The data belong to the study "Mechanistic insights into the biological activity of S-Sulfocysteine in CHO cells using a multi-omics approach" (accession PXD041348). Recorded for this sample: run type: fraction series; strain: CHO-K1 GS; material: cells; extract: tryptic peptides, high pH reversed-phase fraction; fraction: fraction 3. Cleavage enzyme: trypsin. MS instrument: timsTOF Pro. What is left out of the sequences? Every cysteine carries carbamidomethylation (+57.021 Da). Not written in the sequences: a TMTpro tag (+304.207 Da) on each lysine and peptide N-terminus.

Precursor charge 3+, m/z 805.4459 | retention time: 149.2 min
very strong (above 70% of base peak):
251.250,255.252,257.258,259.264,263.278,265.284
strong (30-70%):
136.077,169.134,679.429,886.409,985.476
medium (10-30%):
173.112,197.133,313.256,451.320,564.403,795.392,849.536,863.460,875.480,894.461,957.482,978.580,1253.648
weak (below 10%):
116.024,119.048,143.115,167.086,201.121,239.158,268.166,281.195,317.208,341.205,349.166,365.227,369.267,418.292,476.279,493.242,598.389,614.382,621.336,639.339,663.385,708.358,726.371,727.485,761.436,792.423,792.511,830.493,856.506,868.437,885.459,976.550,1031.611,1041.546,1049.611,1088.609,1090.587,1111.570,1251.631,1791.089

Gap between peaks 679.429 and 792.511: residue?
Subtraction gives 113.082, which matches the residue mass of leucine or isoleucine (L/I) (113.084).

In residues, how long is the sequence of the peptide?
Its length is 17 residues.

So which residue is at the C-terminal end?
The residue is lysine (K).

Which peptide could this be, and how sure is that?
NGYSCVPVALAEGLDIK (0.99)

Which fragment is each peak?
136.08 → imm(Y)
268.17 → internal PVA
451.32 → y1
476.28 → b2
564.40 → y2
621.34 → b3-H2O
639.34 → b3
679.43 → y3
708.36 → b4-H2O
726.37 → b4
792.51 → y4
849.54 → y5
886.41 → b5
957.48 → a6
978.58 → y6
985.48 → b6
1031.61 → y7-H2O
1049.61 → y7
Another precursor seems to contribute: LNMEAINYMAADGDFK [z=3] - y2 598.39, b3 663.39, b4 792.42, b5 863.46, y5 885.46, b6 976.55, b7 1090.59, b8 1253.65